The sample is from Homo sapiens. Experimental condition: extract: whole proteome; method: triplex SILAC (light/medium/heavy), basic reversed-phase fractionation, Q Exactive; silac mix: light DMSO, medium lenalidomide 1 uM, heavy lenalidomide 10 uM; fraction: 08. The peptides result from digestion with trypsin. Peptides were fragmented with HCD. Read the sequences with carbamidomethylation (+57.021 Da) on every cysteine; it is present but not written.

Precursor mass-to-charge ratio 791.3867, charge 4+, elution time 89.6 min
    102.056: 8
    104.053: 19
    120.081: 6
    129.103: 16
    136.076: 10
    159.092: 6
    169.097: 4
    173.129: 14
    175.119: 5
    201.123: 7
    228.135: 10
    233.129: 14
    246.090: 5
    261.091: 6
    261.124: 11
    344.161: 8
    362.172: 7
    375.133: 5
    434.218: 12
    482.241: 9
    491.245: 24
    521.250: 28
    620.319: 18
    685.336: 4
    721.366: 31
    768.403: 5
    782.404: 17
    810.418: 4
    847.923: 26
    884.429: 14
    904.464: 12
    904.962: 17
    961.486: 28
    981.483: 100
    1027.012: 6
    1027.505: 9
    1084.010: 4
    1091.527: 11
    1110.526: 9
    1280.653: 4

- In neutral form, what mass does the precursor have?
  Taking the proton mass 1.00728 off the m/z and then multiplying by 4 gives 3161.518 Da.

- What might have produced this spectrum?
  SIKYDEQIRFPWMLNMEPYTVSGMAR (99%)

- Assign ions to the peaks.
  175.119 y1
434.218 y4
521.250 y5
620.319 y6
721.366 y7
884.429 y8
981.483 y9
491.245 y9(2+)
1110.526 y10
201.123 b2
1280.653 b10
782.404 b12(2+)
847.923 b13(2+)
904.464 b14(2+)
961.486 b15(2+)
1027.012 b16(2+)
1091.527 b17(2+)
482.241 y9-H2O(2+)
173.129 a2
228.135 LN internal
233.129 PY-CO internal
246.090 NM internal
261.091 ME internal
261.124 PY internal
344.161 PYT-H2O internal
362.172 PYT internal
375.133 NME internal
102.056 imm. E
104.053 imm. M
120.081 imm. F
136.076 imm. Y
159.092 imm. W
904.962 b14(2+)+i
1027.505 b16(2+)+i

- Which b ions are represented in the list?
  b2, b10, b12, b13, b14, b15, b16 and b17.

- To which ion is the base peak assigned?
  The peak at m/z 981.483 belongs to y9, i.e. the last 9 residues (PYTVSGMAR), charge 1+.

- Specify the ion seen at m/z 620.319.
  That's y6 at m/z 620.319, in other words the last 6 residues (VSGMAR), charge 1+.

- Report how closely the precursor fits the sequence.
  Compared with the calculated m/z (791.3857), the error amounts to +1.3 ppm.